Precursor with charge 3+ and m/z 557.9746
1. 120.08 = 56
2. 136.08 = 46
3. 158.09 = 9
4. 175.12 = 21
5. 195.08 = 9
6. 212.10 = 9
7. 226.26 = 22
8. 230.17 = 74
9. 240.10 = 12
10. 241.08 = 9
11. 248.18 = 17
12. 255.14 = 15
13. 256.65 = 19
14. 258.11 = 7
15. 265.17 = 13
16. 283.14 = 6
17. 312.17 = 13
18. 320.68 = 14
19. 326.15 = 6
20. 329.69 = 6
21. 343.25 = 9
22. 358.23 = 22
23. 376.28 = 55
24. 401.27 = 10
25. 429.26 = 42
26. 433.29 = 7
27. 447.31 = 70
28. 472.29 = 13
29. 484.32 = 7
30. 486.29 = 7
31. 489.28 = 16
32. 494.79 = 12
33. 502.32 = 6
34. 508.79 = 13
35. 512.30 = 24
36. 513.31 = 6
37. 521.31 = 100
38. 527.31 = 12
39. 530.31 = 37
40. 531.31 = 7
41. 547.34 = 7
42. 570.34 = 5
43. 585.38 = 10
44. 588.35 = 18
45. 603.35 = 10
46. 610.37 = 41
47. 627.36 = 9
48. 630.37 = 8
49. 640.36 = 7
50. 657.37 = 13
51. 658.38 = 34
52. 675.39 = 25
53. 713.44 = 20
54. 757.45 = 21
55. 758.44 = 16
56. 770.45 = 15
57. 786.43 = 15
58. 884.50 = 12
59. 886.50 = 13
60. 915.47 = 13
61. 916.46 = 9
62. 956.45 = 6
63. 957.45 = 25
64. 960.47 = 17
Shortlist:
#1 (tmt)-GAATQQEFYAK(tmt) (prob. 99%)
Modifications: a TMT 6/10/11-plex tag on the N-terminus and a TMT 6/10/11-plex tag on K11
Formula: C70[13C]8H120N16[15N]2O22
Monoisotopic mass: 1670.9034 Da
Share of listed intensity explained: 51%
Bond coverage: 9 of 10
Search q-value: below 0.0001
Neutral mass: 1670.902 Da
Order taken from the database: G1-A2
Assigned peaks:
F immonium	120.08
Y immonium	136.08
intact tag	230.17
QE-H2O internal	240.10
QE internal	258.11
b2	358.23
y1	376.28
a3	401.27
b3	429.26
y2	447.31
a4	502.32
b4-H2O	512.30
b4	530.31
y3	610.37
a5	630.37
b5-H2O	640.36
b5	658.38
y4	757.45
a6	758.44
b6	786.43
y5	886.50
b7	915.47

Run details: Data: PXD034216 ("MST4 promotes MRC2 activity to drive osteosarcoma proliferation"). The biological source of the sample is Homo sapiens. Recorded for this sample: strain: SaOS-2; material: osteosarcoma cells; tmt mix: MST4 overexpression and empty vector control, three replicates each. The peptides come from proteins digested with trypsin. Fragmentation by HCD; spectra measured on Orbitrap Fusion.